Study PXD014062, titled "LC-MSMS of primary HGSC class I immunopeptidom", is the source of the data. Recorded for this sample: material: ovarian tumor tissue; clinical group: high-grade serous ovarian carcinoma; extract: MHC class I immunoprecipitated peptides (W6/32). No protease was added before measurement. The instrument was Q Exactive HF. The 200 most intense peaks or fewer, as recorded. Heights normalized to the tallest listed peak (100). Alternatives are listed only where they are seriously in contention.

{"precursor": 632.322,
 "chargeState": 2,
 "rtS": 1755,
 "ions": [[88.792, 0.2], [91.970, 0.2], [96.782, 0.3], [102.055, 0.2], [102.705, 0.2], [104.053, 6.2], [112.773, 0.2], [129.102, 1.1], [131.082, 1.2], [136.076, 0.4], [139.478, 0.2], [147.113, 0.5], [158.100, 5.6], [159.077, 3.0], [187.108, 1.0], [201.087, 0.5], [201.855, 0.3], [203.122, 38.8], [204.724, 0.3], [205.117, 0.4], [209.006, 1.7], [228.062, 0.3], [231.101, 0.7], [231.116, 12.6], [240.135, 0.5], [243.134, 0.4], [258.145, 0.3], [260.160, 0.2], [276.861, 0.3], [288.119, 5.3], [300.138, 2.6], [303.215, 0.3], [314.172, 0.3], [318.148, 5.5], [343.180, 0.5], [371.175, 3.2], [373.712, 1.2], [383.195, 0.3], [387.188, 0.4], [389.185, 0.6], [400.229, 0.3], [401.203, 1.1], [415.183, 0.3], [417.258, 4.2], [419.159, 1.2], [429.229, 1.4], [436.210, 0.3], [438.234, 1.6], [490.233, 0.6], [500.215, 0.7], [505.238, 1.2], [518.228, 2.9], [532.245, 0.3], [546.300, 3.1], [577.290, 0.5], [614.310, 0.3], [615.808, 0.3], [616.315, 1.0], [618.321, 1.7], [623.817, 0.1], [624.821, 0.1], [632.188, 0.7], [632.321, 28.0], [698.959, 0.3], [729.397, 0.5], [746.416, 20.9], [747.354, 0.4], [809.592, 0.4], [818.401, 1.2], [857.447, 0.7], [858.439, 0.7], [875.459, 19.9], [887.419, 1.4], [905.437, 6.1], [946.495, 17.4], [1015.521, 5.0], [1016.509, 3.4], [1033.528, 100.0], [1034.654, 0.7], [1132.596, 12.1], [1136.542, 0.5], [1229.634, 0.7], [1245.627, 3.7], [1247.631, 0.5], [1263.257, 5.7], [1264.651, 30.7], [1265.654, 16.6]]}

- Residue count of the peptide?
  11 residues in total.

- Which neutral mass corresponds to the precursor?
  A neutral mass of 1262.629 Da follows from (m/z − 1.00728) × 2.

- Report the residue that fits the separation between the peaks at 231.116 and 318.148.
  The interval measures 87.032 and matches serine (S), residue mass 87.032.

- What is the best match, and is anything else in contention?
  {"MVSAEISENRK": 0.99}

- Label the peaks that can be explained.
  1033.528,y9
203.122,a2
632.321,p(2+)
746.416,y6
875.459,y7
946.495,y8
231.116,b2
1132.596,y10
104.053,immonium M
318.148,b3
288.119,SAE internal
1015.521,y9-H2O
417.258,y3
1016.509,y9-NH3
371.175,b4-H2O
546.300,y4
159.077,SA internal
518.228,b5
300.138,b3-H2O
438.234,y7(2+)
429.229,y7-H2O(2+)
131.082,SA-CO internal
373.712,y6(2+)
401.203,SAEI internal
129.102,y1-H2O
187.108,VS internal
857.447,y7-H2O
858.439,y7-NH3
500.215,b5-H2O
389.185,b4
490.233,a5
240.135,VSA-H2O internal
147.113,y1
201.087,AE internal
729.397,y6-NH3
243.134,EI internal
387.188,VSAE internal
314.172,AEI internal
400.229,y3-NH3
258.145,VSA internal
303.215,y2
102.055,immonium E

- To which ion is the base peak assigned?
  That's y9 at m/z 1033.528, in other words the last 9 residues (SAEISENRK), charge 1+.

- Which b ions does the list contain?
  b2, b3, b4 and b5.

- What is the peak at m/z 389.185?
  The ion observed at m/z 389.185 is b4. It represents the first 4 residues (MVSA), charge 1+.

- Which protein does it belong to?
  Splicing regulator SDE2 (SDE2, Q6IQ49), residues 182 to 192.